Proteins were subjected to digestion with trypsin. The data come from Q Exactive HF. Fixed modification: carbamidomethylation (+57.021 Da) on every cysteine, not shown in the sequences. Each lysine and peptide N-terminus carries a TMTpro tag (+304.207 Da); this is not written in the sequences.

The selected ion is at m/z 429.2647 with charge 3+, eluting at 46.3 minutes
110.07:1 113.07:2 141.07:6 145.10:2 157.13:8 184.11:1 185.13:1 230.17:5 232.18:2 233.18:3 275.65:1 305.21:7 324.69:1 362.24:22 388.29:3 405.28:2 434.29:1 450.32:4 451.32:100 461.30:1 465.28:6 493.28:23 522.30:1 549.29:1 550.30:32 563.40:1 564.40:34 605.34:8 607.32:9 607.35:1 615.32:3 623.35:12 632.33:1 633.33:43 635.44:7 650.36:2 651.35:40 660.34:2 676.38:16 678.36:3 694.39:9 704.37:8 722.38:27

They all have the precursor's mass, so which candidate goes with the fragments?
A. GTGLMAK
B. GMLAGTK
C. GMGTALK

C, that is, GMGTALK.

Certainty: very strong, 99%
Peak identities: y1 at 451.32 | y2 at 564.40 | y3 at 635.44 | b1 at 362.24 | b2 at 493.28 | b3 at 550.30 | b4 at 651.35 | b5 at 722.38 | y1-NH3 at 434.29 | b4-H2O at 633.33 | b5-H2O at 704.37 | a2 at 465.28 | a3 at 522.30 | a4 at 623.35 | a5 at 694.39 | internal AL-CO at 157.13 | internal AL at 185.13 | tag ion at 305.21